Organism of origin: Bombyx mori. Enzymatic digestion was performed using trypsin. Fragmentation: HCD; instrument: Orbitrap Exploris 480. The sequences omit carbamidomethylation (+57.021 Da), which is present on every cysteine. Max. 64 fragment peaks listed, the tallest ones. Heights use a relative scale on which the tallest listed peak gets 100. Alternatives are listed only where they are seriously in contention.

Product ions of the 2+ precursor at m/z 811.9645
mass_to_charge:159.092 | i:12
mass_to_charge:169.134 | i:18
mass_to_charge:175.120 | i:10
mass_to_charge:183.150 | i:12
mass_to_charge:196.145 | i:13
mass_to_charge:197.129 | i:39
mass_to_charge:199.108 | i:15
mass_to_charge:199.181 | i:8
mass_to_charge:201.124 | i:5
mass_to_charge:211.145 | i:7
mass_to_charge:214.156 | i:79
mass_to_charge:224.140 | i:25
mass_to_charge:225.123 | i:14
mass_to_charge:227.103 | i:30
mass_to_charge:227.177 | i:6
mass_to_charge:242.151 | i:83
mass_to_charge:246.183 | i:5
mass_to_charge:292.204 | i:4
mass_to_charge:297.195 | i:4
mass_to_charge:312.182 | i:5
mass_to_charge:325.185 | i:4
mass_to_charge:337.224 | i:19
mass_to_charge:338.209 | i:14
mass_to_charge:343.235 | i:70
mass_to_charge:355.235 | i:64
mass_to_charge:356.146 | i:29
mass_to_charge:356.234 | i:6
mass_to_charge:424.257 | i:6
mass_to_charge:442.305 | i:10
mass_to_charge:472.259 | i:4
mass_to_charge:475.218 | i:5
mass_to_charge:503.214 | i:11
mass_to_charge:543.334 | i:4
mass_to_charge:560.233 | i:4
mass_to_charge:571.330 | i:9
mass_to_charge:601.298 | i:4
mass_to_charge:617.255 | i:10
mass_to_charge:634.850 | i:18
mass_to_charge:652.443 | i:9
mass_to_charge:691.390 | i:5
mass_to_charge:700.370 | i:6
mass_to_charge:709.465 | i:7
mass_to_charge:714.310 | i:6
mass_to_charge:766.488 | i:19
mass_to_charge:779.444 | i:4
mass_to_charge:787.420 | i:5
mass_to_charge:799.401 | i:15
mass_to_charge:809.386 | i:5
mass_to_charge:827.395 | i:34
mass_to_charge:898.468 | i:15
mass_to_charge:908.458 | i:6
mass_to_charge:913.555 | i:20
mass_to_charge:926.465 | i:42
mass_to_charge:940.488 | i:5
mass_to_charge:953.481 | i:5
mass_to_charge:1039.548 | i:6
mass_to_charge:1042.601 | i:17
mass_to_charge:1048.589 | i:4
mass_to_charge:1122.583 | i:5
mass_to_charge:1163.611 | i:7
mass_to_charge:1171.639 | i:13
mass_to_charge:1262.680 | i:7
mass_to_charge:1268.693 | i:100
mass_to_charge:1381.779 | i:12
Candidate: QLLPEEFGGPIVPVK [99%]
Mods: none
Theoretical neutral mass: 1621.9079 Da
Matched intensity: 76%
Bond coverage: 11 of 14
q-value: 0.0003
From protein: CRAL-TRIO domain-containing protein (101741307, A0A8R1WIK2)
Protein positions: 231-245
Precursor neutral mass: 1621.914 Da
Residues whose order the peaks leave open: Q1-L2, P10-I11, V14-K15
Marked peaks: 169.13 -> internal VP-CO; 183.15 -> internal LP-CO; 197.13 -> internal VP; 199.11 -> internal PE-CO; 199.18 -> internal LL-CO; 211.15 -> internal LP; 214.16 -> a2; 224.14 -> b2-H2O; 225.12 -> b2-NH3; 227.10 -> internal PE; 227.18 -> internal LL; 242.15 -> b2; 246.18 -> y2; 337.22 -> b3-H2O; 338.21 -> b3-NH3; 343.24 -> y3; 355.24 -> b3; 356.15 -> internal PEE; 442.31 -> y4; 503.21 -> internal PEEF; 617.26 -> internal PEEFGG; 634.85 -> y12++; 652.44 -> y6; 691.39 -> y13++; 709.47 -> y7; 766.49 -> y8; 913.56 -> y9; 953.48 -> b9-H2O; 1042.60 -> y10; 1163.61 -> b11-H2O; 1171.64 -> y11; 1262.68 -> b12-H2O; 1268.69 -> y12; 1381.78 -> y13